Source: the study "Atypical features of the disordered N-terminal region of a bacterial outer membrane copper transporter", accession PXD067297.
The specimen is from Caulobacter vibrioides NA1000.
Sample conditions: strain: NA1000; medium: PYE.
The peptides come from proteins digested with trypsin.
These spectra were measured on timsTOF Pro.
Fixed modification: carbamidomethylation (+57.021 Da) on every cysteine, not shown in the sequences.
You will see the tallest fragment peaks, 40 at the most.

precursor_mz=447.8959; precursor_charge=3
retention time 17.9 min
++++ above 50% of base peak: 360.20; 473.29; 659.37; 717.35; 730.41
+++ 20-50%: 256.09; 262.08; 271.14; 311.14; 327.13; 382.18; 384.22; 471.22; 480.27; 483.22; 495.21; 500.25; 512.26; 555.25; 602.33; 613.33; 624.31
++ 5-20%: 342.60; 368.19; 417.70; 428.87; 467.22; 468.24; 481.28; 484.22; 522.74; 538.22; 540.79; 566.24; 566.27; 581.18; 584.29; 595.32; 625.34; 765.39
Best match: GKPDNLDEIGQR (prob. 0.90)
Formula: C55H92N18O21 | Calculated mass: 1340.6684 Da | Precursor mass error: -1.9 ppm | Taxon: Caulobacter vibrioides | Precursor neutral mass: 1340.666 Da
Assigned peaks:
| m/z | ion |
|---|---|
| 360.20 | y3 |
| 473.29 | y4 |
| 483.22 | b9-17^2 |
| 495.21 | b5-17 |
| 555.25 | internal-PDNLD |
| 584.29 | b11^2 |
| 602.33 | y5 |
| 625.34 | b6 |
| 717.35 | y6 |